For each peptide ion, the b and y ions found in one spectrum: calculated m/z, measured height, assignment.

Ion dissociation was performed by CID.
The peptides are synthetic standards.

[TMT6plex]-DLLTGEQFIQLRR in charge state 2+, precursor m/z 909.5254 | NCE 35
345.20, 5 [b1]; 458.28, 4 [b2]; 480.79, 2 [y7^2+]; 571.37, 5 [b3]; 572.36, 2 [y4]; 624.35, 1 [y10^2+]; 672.41, 3 [b4]; 680.89, 1 [y11^2+]; 729.43, 3 [b5]; 737.43, 100 [y12^2+]
822.47, 16 [b12^2+]; 832.52, 5 [y6]; 858.48, 9 [b6]; 960.57, 6 [y7]; 986.54, 3 [b7]; 1133.60, 3 [b8]; 1146.64, 1 [y9]; 1246.69, 3 [b9]; 1247.69, 3 [y10]; 1374.75, 2 [b10]
1473.85, 2 [y12]; 1487.83, 2 [b11]; 1643.93, 12 [b12]

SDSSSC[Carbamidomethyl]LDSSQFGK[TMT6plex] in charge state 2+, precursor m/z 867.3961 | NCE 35
376.28, 57 [y1]; 377.13, 29 [b4]; 433.30, 86 [y2]; 580.37, 100 [y3]; 624.19, 7 [b6]; 635.82, 21 [y9^2+]; 679.33, 7 [y10^2+]; 708.42, 57 [y4]; 722.85, 21 [y11^2+]; 737.28, 36 [b7]
766.37, 36 [y12^2+]; 795.46, 71 [y5]; 823.88, 21 [y13^2+]; 852.30, 36 [b8]; 882.49, 71 [y6]; 939.34, 21 [b9]; 997.52, 100 [y7]; 1026.37, 14 [b10]; 1110.60, 36 [y8]; 1154.43, 29 [b11]
1270.63, 14 [y9]; 1301.49, 14 [b12]; 1358.52, 21 [b13]

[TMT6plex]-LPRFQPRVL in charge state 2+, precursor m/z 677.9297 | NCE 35
231.17, 4 [y2]; 343.25, 45 [b1]; 436.27, 5 [b5^2+]; 458.28, 4 [y7^2+]; 484.32, 18 [y4]; 506.81, 36 [y8^2+]; 562.85, 100 [b7^2+]; 596.41, 11 [b3]; 612.38, 29 [y5]; 743.48, 5 [b4]
759.45, 22 [y6]; 871.54, 18 [b5]; 968.59, 4 [b6]; 1012.61, 24 [y8]

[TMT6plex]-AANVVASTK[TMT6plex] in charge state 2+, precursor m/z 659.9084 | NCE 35
301.21, 30 [b1]; 372.24, 30 [b2]; 376.28, 47 [y1]; 417.27, 2 [y6^2+]; 474.29, 9 [y7^2+]; 477.32, 21 [y2]; 486.29, 52 [b3]; 509.81, 3 [y8^2+]; 564.36, 60 [y3]; 585.36, 92 [b4]
635.39, 100 [y4]; 684.42, 61 [b5]; 734.46, 91 [y5]; 755.46, 42 [b6]; 833.53, 27 [y6]; 842.49, 21 [b7]; 943.54, 19 [b8]; 947.57, 39 [y7]; 1018.61, 40 [y8]

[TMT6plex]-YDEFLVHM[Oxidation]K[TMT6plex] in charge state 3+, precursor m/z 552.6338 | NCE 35
188.64, 2 [y1^2+]; 330.69, 100 [y3^2+]; 376.28, 45 [y1]; 380.22, 21 [y4^2+]; 393.23, 2 [b1]; 436.76, 5 [y5^2+]; 508.26, 22 [b2]; 510.30, 28 [y6^2+]; 523.31, 56 [y2]; 567.30, 54 [b7^2+]
574.82, 23 [y7^2+]; 637.30, 21 [b3]; 640.81, 31 [b8^2+]; 660.37, 41 [y3]; 759.44, 4 [y4]; 784.37, 32 [b4]; 897.46, 51 [b5]; 996.52, 77 [b6]